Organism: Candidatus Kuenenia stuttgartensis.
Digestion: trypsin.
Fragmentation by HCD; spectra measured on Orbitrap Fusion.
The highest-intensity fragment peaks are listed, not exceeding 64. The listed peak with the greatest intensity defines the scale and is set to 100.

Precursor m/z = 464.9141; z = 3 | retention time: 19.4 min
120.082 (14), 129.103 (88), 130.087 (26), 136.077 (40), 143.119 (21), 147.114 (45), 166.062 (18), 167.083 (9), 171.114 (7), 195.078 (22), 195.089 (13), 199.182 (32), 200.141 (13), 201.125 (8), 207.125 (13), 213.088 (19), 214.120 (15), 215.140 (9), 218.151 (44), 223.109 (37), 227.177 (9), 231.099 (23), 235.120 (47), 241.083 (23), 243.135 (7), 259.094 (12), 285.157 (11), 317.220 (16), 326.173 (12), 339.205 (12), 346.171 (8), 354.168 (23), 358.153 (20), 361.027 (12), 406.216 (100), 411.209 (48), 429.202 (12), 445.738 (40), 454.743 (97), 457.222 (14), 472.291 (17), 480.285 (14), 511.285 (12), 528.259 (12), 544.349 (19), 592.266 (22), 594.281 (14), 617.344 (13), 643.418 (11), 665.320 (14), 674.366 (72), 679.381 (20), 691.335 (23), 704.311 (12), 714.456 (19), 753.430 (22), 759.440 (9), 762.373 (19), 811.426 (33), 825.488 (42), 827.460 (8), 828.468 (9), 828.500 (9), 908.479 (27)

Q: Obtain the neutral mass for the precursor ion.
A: From (m/z − 1.00728) × 3 we get 1391.720 Da.

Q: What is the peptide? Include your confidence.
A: EELLPHGHYVAK
How sure: very strong, 99%

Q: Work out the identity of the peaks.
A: 406.216 = y7++, 454.743 = y8++, 129.103 = y1-H2O, 674.366 = y6, 235.120 = internal PH, 147.114 = y1, 218.151 = y2, 136.077 = Imm-Y, 811.426 = y7, 199.182 = internal LL-CO, 908.479 = y8, 130.087 = y1-NH3, 231.099 = a2, 691.335 = internal PHGHYV, 241.083 = b2-H2O, 354.168 = b3-H2O, 592.266 = internal PHGHY, 143.119 = internal VA-CO, 358.153 = internal GHY, 317.220 = y3, 480.285 = y4, 457.222 = internal GHYV, 195.089 = internal HG, 617.344 = y5, 207.125 = internal PH-CO, 200.141 = y2-H2O, 429.202 = internal PHGH, 511.285 = y9++, 259.094 = b2, 215.140 = internal EL-CO, 227.177 = internal LL, 201.125 = y2-NH3, 171.114 = internal VA, 243.135 = internal EL